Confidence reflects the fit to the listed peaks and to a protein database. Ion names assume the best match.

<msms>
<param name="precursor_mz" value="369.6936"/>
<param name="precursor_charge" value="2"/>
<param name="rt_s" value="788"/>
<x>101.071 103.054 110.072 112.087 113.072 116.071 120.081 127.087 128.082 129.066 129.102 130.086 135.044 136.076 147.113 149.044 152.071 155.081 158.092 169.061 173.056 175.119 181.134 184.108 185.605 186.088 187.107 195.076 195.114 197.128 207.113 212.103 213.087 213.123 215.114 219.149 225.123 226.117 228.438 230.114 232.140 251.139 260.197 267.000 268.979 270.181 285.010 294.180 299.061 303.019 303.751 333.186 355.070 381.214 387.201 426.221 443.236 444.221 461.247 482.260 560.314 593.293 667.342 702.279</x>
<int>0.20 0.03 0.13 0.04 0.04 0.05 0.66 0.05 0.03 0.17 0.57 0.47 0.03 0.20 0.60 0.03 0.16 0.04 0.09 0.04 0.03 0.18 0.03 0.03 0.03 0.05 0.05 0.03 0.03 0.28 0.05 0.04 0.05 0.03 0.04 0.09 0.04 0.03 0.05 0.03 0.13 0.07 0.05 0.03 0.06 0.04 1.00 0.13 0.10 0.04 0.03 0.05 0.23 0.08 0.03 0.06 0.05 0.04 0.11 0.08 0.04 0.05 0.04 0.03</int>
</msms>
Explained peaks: 101.071 [a2], 120.081 [imm(F)], 129.066 [b2], 129.102 [y1-18], 130.086 [y1-17], 147.113 [y1], 294.180 [y2], 381.214 [y3], 482.260 [y4], 593.293 [y5-17], 667.342 [y6]
Possible identities:
  AGQTSFK: 0.99
PTMs: none | Formula: C32H51N9O11 | Precursor error: +2.5 ppm | Order not fixed by the main ion series: none

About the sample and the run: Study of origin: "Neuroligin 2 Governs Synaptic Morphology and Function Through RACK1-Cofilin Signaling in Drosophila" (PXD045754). The sample was prepared from Drosophila melanogaster. The sample: extract: affinity pull-down. Digestion enzyme: trypsin. Measured on Q Exactive (HCD).